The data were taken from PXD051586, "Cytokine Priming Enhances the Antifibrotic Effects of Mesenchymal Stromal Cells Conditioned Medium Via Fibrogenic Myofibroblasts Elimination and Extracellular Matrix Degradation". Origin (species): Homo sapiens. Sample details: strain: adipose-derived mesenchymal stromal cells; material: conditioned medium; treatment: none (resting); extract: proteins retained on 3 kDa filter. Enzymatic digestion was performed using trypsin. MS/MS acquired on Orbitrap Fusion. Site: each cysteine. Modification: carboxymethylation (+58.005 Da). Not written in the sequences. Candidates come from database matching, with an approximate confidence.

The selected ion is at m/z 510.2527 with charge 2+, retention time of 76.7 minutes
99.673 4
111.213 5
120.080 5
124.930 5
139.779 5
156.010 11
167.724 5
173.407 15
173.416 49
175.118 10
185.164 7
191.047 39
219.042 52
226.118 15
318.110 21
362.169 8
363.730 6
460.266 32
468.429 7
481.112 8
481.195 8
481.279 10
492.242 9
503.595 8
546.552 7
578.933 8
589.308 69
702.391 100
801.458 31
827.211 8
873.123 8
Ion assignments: 175.118: y1 +R; 460.266: y3 +WV; 589.308: y4 +E; 702.391: y5 +L; 801.458: y6 +V; 219.042: b2 +GC; 318.110: b3 +V; 191.047: a2
Candidate sequences:
#1 GCVLEWVR (0.99)
Modifications: only the fixed ones; Error: +0.2 ppm; Intensity explained: 62%; Protein match: Putative phospholipase B-like 2 (PLBD2, Q8NHP8); Location: 341-348; Measured neutral mass: 1018.491 Da